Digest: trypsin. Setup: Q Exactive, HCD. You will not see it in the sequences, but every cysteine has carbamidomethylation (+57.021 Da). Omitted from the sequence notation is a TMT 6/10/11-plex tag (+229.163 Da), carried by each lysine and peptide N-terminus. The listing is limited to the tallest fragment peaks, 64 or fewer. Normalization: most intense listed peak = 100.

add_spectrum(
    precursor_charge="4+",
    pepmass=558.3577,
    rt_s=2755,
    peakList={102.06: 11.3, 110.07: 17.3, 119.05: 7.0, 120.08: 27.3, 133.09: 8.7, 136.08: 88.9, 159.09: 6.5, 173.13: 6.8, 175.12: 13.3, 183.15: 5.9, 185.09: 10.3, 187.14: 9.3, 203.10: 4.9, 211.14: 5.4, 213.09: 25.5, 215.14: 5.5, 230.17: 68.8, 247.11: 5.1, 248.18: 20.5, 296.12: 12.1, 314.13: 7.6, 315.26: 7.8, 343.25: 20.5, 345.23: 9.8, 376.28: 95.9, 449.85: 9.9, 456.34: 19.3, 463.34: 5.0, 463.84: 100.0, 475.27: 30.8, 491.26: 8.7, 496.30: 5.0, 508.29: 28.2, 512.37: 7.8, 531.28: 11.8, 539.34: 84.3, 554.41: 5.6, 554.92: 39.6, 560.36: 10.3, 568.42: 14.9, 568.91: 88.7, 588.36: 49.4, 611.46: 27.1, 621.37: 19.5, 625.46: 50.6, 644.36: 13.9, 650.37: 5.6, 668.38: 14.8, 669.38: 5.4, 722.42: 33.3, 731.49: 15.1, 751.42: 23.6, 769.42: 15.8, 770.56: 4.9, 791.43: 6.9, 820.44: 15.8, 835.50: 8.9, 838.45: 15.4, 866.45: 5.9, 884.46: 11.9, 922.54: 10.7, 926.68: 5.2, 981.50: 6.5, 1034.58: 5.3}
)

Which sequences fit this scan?
LLLKPLLPDTEYK 99%

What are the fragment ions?
376.28 [y1 +K]; 539.34 [y2 +Y]; 668.38 [y3 +E]; 769.42 [y4 +T]; 884.46 [y5 +D]; 491.26 [y6²⁺ +P]; 343.25 [b1 +L]; 456.34 [b2 +L]; 926.68 [b4 +LK]; 463.84 [b4²⁺]; 512.37 [b5²⁺ +P]; 568.91 [b6²⁺ +L]; 625.46 [b7²⁺ +L]; 731.49 [b9²⁺ +PD]; 650.37 [y3-H2O]; 751.42 [y4-H2O]; 866.45 [y5-H2O]; 644.36 [y9-NH3²⁺]; 315.26 [a1]; 183.15 [int. PL-CO]; 185.09 [int. PD-CO]; 211.14 [int. PL]; 213.09 [int. PD]; 296.12 [int. PDT-H2O]; 314.13 [int. PDT]; 102.06 [immonium E]; 136.08 [immonium Y]; 230.17 [tag ion]

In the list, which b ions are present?
b1, b2, b4, b5, b6, b7 and b9.

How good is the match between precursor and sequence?
From the calculated m/z, 558.3562, an error of +2.7 ppm follows.